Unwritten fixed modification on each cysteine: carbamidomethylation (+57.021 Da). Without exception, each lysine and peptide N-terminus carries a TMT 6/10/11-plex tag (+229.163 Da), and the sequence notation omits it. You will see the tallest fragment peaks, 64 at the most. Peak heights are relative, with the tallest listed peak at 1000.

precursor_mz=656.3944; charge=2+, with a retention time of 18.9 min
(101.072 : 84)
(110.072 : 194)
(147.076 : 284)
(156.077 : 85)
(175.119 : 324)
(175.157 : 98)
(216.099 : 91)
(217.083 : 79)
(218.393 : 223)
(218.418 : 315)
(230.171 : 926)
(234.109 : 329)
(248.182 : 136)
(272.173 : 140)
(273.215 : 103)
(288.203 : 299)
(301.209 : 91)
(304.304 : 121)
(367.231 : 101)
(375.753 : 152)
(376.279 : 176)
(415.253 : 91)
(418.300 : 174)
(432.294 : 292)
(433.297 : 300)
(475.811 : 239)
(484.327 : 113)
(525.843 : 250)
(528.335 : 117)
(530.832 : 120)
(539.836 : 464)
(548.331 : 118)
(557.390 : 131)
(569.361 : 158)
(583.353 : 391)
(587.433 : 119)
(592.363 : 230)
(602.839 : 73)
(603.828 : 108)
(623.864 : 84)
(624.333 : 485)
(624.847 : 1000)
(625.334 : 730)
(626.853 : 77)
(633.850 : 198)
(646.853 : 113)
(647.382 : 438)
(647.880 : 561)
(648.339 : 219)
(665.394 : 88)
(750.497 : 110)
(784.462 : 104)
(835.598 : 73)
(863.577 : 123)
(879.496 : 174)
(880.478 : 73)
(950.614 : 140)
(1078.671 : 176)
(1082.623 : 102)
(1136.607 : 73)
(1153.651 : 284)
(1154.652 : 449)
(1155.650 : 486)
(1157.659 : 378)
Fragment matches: immonium Q at 101.072, immonium H at 110.072, cleaved tag at 230.171, y1 at 376.279, b2 at 415.253, y2 at 433.297, b3 at 528.335, y3 at 548.331, y4 at 647.382, p-17(2+) at 647.880, b4 at 665.394, y5 at 784.462, b6 at 879.496
Hits:
#1 GQLHVDGK: 0.85
#2 KYISQSQ: 0.05
Different peptides fit this precursor.
Error: +2.3 ppm
Matched intensity: 23%
Species: Rattus norvegicus
Neutral mass: 1310.774 Da
Order not fixed by the main ion series: G1-Q2

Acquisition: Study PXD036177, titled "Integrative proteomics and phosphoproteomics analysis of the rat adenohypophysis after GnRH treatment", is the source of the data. This sample is of Rattus norvegicus origin. The sample: material: adenohypophysis; multiplexed conditions: negative control and GnRH (gonadorelin) treated. Proteolysis was carried out with trypsin. MS instrument: Q Exactive HF | fragmentation: HCD.